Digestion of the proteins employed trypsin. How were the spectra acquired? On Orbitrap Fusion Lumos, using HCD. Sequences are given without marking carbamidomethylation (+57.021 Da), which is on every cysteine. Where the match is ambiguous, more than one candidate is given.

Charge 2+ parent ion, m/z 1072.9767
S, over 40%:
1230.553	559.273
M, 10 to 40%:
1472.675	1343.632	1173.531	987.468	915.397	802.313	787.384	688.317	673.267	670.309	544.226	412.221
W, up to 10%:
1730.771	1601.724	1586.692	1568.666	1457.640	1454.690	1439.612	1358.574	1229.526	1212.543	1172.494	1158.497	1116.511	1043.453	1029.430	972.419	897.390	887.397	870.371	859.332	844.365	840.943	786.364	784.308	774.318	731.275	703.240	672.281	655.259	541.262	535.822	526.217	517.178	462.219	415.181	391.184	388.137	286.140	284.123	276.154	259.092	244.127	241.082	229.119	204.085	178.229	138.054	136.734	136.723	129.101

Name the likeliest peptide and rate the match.
ADVEEEEIGGEAEVEPADKE
Confidence: 99%

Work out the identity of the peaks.
1230.553: y12, 559.273: y5, 802.313: b7, 1343.632: y13, 688.317: y6, 1173.531: y11, 915.397: b8, 987.468: y9, 1472.675: y14, 670.309: y6-H2O, 673.267: b6, 787.384: y7, 412.221: PADK internal, 544.226: b5, 972.419: b9, 1601.724: y15, 1158.497: b11, 1229.526: b12, 415.181: b4, 897.390: b8-H2O, 286.140: b3, 391.184: y3, 1358.574: b13, 1730.771: y16, 1586.692: b15, 1116.511: y10, 1457.640: b14, 655.259: b6-H2O, 276.154: y2, 784.308: b7-H2O, 388.137: EEE internal, 541.262: y5-H2O, 1212.543: y12-H2O, 1454.690: y14-H2O, 526.217: b5-H2O, 517.178: EEEE internal, 259.092: EE internal, 887.397: a8, 774.318: a7, 1029.430: b10, 241.082: EE-H2O internal, 1568.666: b15-H2O, 284.123: PAD internal, 1439.612: b14-H2O, 229.119: VE internal, 462.219: y4

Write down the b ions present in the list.
b3, b4, b5, b6, b7, b8, b9, b10, b11, b12, b13, b14 and b15.